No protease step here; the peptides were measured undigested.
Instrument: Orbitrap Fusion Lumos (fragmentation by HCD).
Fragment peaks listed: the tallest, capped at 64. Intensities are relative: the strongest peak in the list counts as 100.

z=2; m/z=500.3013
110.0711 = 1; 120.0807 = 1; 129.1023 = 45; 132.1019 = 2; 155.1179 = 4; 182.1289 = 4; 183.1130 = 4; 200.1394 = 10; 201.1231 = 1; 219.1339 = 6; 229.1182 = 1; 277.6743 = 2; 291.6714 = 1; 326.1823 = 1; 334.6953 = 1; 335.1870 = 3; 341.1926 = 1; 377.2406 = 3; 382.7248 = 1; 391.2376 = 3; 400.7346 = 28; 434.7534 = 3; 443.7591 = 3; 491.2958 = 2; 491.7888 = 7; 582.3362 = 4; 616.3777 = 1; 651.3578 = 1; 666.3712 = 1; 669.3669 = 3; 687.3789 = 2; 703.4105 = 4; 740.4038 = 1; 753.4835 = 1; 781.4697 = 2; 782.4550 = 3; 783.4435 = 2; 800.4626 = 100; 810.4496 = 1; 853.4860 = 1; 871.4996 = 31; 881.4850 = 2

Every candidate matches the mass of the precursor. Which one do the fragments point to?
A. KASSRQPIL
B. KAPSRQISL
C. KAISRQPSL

B. Matched b and y ions: 6 for A, 12 for B and 10 for C.

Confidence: 99%
Annotation: 132.1019 is y_1 | 182.1289 is b_2-H2O | 183.1130 is b_2-NH3 | 200.1394 is b_2 | 201.1231 is y_2-H2O | 219.1339 is y_2 | 326.1823 is b_6-NH3^2 | 334.6953 is b_6^2 | 341.1926 is internal-PSR | 382.7248 is b_7-NH3^2 | 391.2376 is b_7^2 | 400.7346 is y_7^2 | 434.7534 is b_8^2 | 491.2958 is precursor-H2O^2 | 491.7888 is precursor-NH3^2 | 582.3362 is internal-PSRQI | 616.3777 is y_5 | 651.3578 is b_6-NH3 | 669.3669 is internal-PSRQIS | 703.4105 is y_6 | 781.4697 is b_7 | 782.4550 is y_7-H2O | 783.4435 is y_7-NH3 | 800.4626 is y_7 | 853.4860 is y_8-H2O | 871.4996 is y_8